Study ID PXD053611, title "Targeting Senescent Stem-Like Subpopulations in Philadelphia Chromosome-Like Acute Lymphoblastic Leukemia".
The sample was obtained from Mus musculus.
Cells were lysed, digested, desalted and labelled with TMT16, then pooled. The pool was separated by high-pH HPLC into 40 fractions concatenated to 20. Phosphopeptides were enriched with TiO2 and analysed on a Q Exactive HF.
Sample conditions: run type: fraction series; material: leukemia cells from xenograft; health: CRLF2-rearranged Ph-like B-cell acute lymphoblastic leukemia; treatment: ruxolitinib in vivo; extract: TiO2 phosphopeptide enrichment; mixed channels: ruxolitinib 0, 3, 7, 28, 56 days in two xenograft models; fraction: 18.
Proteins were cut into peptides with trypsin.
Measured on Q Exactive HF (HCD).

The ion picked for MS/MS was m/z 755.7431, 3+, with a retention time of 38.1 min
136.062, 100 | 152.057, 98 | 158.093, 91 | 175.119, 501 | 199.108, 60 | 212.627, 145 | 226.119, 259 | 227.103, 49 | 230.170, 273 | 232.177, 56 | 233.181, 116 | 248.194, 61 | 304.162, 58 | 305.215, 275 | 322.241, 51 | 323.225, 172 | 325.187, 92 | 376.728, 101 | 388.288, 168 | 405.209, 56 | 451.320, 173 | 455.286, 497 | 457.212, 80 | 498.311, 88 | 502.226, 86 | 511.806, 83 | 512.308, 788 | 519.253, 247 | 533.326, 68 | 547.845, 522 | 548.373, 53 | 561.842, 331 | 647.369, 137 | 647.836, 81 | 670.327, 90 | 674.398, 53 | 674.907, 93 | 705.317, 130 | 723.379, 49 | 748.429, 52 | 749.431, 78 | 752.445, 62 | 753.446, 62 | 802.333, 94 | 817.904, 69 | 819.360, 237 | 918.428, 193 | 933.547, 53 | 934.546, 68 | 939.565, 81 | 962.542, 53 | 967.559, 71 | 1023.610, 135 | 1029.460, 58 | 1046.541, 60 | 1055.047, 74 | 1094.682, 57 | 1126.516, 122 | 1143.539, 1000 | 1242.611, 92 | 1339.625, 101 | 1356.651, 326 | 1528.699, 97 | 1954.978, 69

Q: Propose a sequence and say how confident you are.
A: (tmtpro)-K(tmtpro)GDNVPQVNGENTER 99%

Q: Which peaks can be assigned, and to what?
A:
158.093  y1-NH3
175.119  y1
226.119  internal PQ
304.162  y2
305.215  intact tag
325.187  internal VPQ
405.209  y3
455.286  b3²⁺
502.226  y4-NH3
512.308  b4²⁺
519.253  y4
561.842  b5²⁺
674.398  b7²⁺
705.317  y6
802.333  y7-NH3
819.360  y7
918.428  y8
1023.610  b4
1029.460  y9-NH3
1126.516  y10-NH3
1143.539  y10
1242.611  y11
1339.625  y12-NH3
1356.651  y12
1528.699  y14

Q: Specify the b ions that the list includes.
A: b3, b4, b5 and b7.

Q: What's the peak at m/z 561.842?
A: m/z: 561.842 | Ion: b5²⁺ | Description: the first 5 residues (KGDNV), charge 2+